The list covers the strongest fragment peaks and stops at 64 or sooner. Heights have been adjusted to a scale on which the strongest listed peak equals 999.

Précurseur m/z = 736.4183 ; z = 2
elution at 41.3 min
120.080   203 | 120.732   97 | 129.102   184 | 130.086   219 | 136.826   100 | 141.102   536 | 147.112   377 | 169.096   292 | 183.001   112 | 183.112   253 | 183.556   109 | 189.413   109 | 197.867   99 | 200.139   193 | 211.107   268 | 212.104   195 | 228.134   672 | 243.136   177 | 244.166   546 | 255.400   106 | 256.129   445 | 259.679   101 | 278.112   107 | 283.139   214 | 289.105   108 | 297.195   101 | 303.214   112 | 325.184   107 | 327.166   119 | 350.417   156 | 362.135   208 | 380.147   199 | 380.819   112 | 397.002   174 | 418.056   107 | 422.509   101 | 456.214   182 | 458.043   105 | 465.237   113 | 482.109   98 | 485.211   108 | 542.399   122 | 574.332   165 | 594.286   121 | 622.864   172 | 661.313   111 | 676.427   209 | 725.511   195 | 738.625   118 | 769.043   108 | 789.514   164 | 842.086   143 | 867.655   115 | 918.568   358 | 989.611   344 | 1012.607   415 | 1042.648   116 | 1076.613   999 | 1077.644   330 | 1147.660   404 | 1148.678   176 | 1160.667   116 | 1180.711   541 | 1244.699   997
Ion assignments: 147.112 -> y1; 303.214 -> y2; 676.427 -> y5; 789.514 -> y6; 1076.613 -> y9; 1147.660 -> y10; 574.332 -> y10^2; 1244.699 -> y11; 622.864 -> y11^2; 228.134 -> b2; 325.184 -> b3; 129.102 -> y1-18; 130.086 -> y1-17; 1180.711 -> y11-64; 211.107 -> b2-17; 465.237 -> b5-18; 200.139 -> a2; 297.195 -> a3; 256.129 -> int. PAS; 283.139 -> int. NPA; 327.166 -> int. PASA
Peptide: LNPASAEIM(ox)LLRK, probability 99%
Elemental formula: C64H114N18O19S
Precursor mass error: -0.5 ppm
Bonds covered: 7 of 12
Species: Homo sapiens
Measured neutral mass: 1470.822 Da
Order taken from the database: L1-N2, S5-E7, M9-L11

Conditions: The sample derives from Homo sapiens. Digestion protease: trypsin. Fragmentation technique: HCD.